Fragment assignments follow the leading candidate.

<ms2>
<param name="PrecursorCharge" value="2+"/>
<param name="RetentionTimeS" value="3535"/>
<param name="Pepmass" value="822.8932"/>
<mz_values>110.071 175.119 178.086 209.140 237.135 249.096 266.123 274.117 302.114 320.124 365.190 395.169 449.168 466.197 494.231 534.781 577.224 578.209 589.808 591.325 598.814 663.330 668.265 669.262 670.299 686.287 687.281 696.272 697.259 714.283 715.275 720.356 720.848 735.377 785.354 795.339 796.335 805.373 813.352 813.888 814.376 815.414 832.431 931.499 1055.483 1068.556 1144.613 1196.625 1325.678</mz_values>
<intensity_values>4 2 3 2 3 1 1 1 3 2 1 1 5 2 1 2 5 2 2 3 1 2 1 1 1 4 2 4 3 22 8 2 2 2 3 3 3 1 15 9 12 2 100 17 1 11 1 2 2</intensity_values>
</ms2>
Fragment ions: 175.119: y1 | 591.325: y5 | 735.377: y7 | 832.431: y8 | 931.499: y9 | 1068.556: y10 | 534.781: y10++ | 1196.625: y11 | 598.814: y11++ | 663.330: y12++ | 720.356: y13++ | 320.124: b2 | 449.168: b3 | 577.224: b4 | 714.283: b5 | 813.352: b6 | 589.808: y11-H2O++ | 302.114: b2-H2O | 696.272: b5-H2O | 697.259: b5-NH3 | 795.339: b6-H2O | 178.086: a1 | 686.287: a5 | 785.354: a6 | 813.888: prec-H2O++ | 814.376: prec-NH3++ | 209.140: HV-CO internal | 237.135: HV internal | 266.123: QH internal | 365.190: QHV internal | 395.169: EQH internal | 110.071: immonium H
What it could be:
  (ac)-YNEQHVPGSPFTAR (99%)
Precursor error: +1.6 ppm
Share of listed intensity explained: 88%
From protein: Filamin-A (FLNA, P21333)
Residues: 1938-1951
Neutral mass: 1643.772 Da
Stretches of unproven order: G8-S9, P10-A13

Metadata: Source organism: Homo sapiens. Protease for the digest: trypsin. Tandem mass spectra were obtained by HCD.